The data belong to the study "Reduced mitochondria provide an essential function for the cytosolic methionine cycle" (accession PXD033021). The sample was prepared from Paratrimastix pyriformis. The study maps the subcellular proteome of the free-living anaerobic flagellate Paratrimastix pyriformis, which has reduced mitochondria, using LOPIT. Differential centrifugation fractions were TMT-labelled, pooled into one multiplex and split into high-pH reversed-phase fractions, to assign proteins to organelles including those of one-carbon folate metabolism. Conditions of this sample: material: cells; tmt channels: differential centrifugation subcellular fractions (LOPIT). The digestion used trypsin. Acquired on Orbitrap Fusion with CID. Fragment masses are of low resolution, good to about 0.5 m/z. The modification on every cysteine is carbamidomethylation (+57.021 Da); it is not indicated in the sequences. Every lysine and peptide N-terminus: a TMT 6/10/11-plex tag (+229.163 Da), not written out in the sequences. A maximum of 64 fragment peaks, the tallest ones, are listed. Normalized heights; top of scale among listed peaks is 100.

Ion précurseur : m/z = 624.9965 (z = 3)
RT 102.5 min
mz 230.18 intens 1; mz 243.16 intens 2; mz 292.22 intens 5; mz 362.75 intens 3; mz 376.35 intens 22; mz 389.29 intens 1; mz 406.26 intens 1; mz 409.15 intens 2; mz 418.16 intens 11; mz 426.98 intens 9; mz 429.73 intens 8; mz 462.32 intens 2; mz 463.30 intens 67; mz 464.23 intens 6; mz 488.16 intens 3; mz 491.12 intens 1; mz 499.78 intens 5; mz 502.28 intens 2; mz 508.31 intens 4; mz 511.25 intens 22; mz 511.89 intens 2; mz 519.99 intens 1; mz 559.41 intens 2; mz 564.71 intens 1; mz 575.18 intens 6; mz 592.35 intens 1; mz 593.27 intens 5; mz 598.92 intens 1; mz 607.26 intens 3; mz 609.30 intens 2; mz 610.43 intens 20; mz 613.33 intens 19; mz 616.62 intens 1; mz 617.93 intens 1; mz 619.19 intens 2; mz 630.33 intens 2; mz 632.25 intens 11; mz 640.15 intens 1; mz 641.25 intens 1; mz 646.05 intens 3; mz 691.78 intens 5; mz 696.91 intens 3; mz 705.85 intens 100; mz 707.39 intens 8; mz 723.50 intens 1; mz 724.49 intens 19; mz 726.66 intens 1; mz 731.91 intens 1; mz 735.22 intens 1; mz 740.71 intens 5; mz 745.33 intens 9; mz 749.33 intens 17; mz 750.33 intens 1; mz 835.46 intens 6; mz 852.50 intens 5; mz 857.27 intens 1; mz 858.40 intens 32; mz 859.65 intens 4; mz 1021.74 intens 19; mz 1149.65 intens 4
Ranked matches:
* EEAADLYQNFSK: 0.99
Theoretical neutral mass: 1871.9671 Da
Precursor error: +0.3 ppm
Explained intensity: 79%
Cleavages seen: 9 of 11
Protein match: Glutamine synthetase (PAPYR_6825, A0ABQ8UJ02)
Organism: Paratrimastix pyriformis
Measured neutral mass: 1871.968 Da
Cleavage: one end was not made by the enzyme
Peaks accounted for: 376.35 y1+; 463.30 y2+; 610.43 y3+; 724.49 y4+; 362.75 y4++; 852.50 y5+; 426.98 y5++; 508.31 y6++; 488.16 b2+; 559.41 b3+; 745.33 b5+; 858.40 b6+; 429.73 b6++; 1021.74 b7+; 511.25 b7++; 1149.65 b8+; 632.25 b9++; 705.85 b10++; 707.39 y4-NH3+; 835.46 y5-NH3+; 502.28 b7-H2O++; 696.91 b10-H2O++; 613.33 y8-H2O++ or b4-NH3+; 464.23 y2+ M+1